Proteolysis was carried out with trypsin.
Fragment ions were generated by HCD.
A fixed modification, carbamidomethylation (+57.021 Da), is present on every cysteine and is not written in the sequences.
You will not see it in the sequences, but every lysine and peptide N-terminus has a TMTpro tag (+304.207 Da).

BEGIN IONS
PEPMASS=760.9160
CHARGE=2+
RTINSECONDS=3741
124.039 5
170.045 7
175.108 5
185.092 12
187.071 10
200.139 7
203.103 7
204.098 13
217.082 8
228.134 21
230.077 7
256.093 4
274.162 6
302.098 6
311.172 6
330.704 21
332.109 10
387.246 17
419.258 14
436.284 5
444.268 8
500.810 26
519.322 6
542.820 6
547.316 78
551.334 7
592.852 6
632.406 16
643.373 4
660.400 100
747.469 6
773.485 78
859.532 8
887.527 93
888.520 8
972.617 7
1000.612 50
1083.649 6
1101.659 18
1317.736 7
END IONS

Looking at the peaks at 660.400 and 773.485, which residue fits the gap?
Delta = 113.085; match: leucine or isoleucine (L/I) (residue mass 113.084).

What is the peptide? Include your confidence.
- NQILNLTTDNA (confidence 0.99)

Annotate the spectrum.
660.40	b3
887.53	b5
547.32	b2
773.49	b4
1000.61	b6
228.13	int. LN
1101.66	b7
632.41	a3
419.26	b1
204.10	y2
185.09	int. TT-H2O
187.07	y2-NH3
217.08	int. TD
859.53	a5
200.14	int. LN-CO
972.62	a6
203.10	int. TT
230.08	int. DN
1317.74	b9
1083.65	b7-H2O
519.32	a2
302.10	y3-NH3
175.11	int. TT-CO
643.37	b3-NH3

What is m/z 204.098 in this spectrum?
The ion y2 gives the peak at m/z 204.098; it corresponds to the last 2 residues (NA), charge 1+.

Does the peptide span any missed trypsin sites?
Count: 0.